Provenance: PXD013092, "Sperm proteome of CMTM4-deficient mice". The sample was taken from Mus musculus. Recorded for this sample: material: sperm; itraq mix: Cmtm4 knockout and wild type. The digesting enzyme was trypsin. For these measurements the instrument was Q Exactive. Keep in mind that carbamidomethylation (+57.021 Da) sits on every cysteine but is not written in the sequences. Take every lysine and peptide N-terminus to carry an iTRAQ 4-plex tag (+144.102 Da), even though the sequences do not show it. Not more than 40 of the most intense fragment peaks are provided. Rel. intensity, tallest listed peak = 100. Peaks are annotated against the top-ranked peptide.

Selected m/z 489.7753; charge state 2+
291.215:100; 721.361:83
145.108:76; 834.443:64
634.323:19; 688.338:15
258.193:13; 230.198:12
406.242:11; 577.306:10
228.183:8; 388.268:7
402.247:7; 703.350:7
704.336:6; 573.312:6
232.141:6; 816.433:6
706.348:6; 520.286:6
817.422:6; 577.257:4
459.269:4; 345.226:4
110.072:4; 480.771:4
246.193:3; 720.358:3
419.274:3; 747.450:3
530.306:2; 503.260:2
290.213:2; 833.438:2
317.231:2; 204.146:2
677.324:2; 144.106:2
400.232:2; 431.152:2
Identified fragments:
  291.22 y1
  721.36 y6
  145.11 tag ion
  634.32 y5
  688.34 b6
  258.19 b1
  230.20 a1
  406.24 y2
  577.31 y4
  402.25 b3
  703.35 y6-18
  704.34 y6-17
  573.31 b5
  520.29 y3
  459.27 b4
  345.23 b2
  480.77 prec-18^2+
  503.26 y3-17
  317.23 a2
Sequence: ISGGNDK
Certainty: almost certain, 99%
Runners-up: nothing close
Chemical formula: C35[13C]6H71N11[15N]2O14
Calculated mass: 977.5385 Da
Mass error: -2.5 ppm
Source protein: Small ribosomal subunit protein eS6 (Rps6, P62754)
Location: 52-58
Measured neutral mass: 977.536 Da